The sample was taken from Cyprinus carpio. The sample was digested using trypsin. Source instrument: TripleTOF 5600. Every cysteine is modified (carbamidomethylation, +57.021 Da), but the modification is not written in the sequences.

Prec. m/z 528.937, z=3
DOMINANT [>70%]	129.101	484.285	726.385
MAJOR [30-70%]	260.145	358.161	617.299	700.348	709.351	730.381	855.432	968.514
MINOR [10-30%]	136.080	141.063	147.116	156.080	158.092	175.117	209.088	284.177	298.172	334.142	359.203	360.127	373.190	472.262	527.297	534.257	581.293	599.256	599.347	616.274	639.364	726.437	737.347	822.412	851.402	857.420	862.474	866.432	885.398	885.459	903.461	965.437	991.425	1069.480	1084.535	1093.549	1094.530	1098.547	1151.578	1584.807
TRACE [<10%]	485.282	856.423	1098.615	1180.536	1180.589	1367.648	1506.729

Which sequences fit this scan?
{"MKDLELENQSLHK": 0.99}

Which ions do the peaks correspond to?
284.177 y2 | 484.285 y4 | 726.385 y6 | 855.432 y7 | 968.514 y8 | 260.145 b2 | 617.299 b5 | 730.381 b6 | 129.101 y1-H2O | 709.351 y6-NH3 | 1584.807 precursor | 358.161 int DLE

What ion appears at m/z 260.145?
At m/z 260.145 the ion is b2, which denotes the first 2 residues (MK), charge 1+.

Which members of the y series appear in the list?
y2, y4, y6, y7 and y8.

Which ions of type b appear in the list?
b2, b5 and b6.

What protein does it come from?
Eukaryotic translation elongation factor 1 delta b (Guanine nucleotide exchange protein) isoform X1 (eef1db, A0A9Q9XJC2), residues 382 to 394 (shared; other genes: 3).